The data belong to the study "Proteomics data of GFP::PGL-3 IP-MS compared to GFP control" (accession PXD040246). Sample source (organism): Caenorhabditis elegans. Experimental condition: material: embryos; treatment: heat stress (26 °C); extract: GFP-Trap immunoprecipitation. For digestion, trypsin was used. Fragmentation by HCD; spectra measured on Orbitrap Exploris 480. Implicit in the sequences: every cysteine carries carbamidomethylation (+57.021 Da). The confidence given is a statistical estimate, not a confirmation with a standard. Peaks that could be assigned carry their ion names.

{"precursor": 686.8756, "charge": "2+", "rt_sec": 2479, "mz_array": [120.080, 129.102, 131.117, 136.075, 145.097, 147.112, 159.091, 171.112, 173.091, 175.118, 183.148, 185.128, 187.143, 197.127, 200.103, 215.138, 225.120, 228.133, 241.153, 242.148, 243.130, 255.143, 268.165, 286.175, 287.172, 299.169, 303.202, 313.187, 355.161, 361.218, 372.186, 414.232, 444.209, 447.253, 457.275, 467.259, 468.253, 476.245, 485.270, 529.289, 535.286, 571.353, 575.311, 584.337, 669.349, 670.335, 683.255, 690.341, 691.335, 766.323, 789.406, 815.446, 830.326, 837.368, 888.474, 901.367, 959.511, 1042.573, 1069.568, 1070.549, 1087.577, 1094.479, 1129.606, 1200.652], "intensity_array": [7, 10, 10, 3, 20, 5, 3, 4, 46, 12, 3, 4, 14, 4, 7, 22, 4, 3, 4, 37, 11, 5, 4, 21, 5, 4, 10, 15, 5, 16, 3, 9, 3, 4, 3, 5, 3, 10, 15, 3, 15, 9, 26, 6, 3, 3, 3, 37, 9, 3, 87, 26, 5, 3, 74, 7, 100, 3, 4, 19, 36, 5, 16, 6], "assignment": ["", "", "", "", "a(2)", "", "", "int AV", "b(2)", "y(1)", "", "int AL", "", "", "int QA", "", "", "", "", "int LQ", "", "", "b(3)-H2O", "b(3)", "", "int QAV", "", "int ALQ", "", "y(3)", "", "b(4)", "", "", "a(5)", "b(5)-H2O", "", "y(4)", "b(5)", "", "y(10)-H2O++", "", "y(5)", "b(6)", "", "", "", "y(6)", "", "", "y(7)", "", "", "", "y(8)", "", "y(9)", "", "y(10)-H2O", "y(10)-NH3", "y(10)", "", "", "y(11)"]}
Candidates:
1. TALQAVVDVDSVR (confidence 99%)
Theoretical neutral mass: 1371.7358 Da
Error: +0.6 ppm
Intensity explained: 73%
Bonds covered: 10 of 12
Residues the ladder does not order: T1-A2, S11-V12